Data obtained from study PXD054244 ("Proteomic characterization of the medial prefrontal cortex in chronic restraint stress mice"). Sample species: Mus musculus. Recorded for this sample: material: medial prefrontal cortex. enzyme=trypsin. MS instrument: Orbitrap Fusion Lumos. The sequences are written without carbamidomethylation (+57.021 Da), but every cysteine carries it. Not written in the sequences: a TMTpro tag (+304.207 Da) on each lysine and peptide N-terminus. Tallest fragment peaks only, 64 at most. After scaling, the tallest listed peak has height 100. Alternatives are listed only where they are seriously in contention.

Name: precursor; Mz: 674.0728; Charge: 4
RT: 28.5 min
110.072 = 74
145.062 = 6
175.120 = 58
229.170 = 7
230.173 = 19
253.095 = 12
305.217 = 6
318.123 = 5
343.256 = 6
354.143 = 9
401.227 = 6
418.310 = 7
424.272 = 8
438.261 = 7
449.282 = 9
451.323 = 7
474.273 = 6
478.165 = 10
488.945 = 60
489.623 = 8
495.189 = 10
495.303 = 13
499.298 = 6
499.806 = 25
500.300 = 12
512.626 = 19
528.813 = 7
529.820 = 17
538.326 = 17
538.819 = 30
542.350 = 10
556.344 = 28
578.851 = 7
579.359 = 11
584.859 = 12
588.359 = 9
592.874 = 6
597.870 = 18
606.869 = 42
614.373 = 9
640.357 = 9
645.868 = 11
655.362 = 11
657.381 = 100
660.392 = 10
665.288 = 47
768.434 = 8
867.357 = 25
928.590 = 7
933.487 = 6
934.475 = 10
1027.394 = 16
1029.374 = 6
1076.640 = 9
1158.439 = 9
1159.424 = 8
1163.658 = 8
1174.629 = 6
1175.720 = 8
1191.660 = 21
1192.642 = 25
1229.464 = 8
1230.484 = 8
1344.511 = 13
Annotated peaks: 175.120 [y1] | 495.189 [y3] | 665.288 [y5] | 867.357 [y7] | 1027.394 [y8] | 1158.439 [y9] | 1229.464 [y10] | 1344.511 [y11] | 449.282 [b2++] | 499.806 [b3++] | 556.344 [b4++] | 606.869 [b5++] | 488.945 [b7+++] | 768.434 [b8++] | 512.626 [b8+++] | 318.123 [y2-NH3] | 478.165 [y3-NH3] | 597.870 [b5-H2O++] | 253.095 [int(HD)] | 354.143 [int(THD)] | 110.072 [H immonium] | 305.217 [intact tag]
Best match: KCTLTHDAMCSDGLCCR
Conf.: near certain, 99%
Molecular formula: C95[13C]14H183N29[15N]4O35S5
Calculated monoisotopic mass: 2692.2509 Da
Share of listed intensity explained: 50%
Cleavages seen: 12 of 16
Species: Mus musculus
Measured neutral mass: 2692.262 Da
Order not shown by the fragments: K1-C2, S11-D12, G13-L14